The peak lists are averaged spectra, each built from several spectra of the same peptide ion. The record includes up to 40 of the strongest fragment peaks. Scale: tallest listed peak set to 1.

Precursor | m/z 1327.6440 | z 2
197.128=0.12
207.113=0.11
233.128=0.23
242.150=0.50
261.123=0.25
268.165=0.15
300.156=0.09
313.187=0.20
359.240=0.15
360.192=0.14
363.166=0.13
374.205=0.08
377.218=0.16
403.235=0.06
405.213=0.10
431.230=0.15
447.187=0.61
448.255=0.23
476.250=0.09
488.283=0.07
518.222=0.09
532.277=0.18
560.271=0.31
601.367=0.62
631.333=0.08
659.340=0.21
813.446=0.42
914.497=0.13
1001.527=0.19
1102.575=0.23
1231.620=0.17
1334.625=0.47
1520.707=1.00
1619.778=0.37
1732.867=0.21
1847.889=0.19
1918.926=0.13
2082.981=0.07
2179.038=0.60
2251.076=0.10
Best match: LAYAPYADLVWC[Carbamidomethyl]ETSTPDLELAR
Estimated confidence: 0.90
Runners-up: none found
Mods: carbamidomethylation on C12 | Molecular formula: C120H180N28O38S | Protein: Isocitrate lyase (aceA, P0A9G6) | Position in protein: 277-299 | Residues the ladder does not order: L1-C12, P17-D18, L21-R23
Annotated peaks: 601.367 y5 | 447.187 int(PYAD) | 813.446 y7 | 560.271 int(PYADL) | 1102.575 y10 | 659.340 int(PYADLV) | 1001.527 y9 | 1231.620 y11 | 359.240 y3 | 914.497 y8 | 300.156 int(ADL) | 488.283 y4

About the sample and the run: Derived from Escherichia coli. The experiment used HCD for fragmentation.